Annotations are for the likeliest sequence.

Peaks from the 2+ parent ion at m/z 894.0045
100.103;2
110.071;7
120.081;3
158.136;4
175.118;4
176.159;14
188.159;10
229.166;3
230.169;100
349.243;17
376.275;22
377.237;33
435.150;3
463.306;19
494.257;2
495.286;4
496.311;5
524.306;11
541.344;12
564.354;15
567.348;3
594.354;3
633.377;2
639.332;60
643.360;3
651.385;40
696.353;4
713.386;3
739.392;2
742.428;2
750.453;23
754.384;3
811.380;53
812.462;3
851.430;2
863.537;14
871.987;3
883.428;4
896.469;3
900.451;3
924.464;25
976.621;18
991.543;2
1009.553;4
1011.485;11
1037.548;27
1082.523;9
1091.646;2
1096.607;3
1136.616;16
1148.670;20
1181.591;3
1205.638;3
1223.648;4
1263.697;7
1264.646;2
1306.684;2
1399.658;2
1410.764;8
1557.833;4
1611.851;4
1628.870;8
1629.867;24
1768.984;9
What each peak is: 376.275 (y1); 463.306 (y2); 564.354 (y3); 651.385 (y4); 750.453 (y5); 863.537 (y6); 976.621 (y7); 1091.646 (y8); 1148.670 (y9); 1263.697 (y10); 1410.764 (y11); 377.237 (b1); 524.306 (b2); 639.332 (b3); 696.353 (b4); 811.380 (b5); 924.464 (b6); 1037.548 (b7); 1136.616 (b8); 1223.648 (b9); 633.377 (y4-H2O); 1205.638 (b9-H2O); 1306.684 (b10-H2O); 349.243 (a1); 496.311 (a2); 896.469 (a6); 1009.553 (a7); 435.150 (int. FDGD); 120.081 (imm(F)); 230.169 (cleaved tag)
Candidate: (+229.16)-FFDGDLLVSTSK(+229.16)
Match probability: 0.99
Modifications: a TMT 6/10/11-plex tag on the N-terminus and a TMT 6/10/11-plex tag on K12
Chemical formula: C77[13C]8H133N15[15N]2O24
Calculated mass: 1785.9918 Da
Mass error: +1.5 ppm
Matched intensity: 76%
Protein match: Phosphodiesterase delta-like protein (NEMVEDRAFT_v1g189274, A7SFK7)
Order taken from the database: none

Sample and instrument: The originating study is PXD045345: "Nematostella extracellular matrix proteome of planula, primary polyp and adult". Sample species: Nematostella vectensis. Sample conditions: material: decellularized mesoglea (extracellular matrix). The proteins underwent trypsin digestion. Measured on Q Exactive.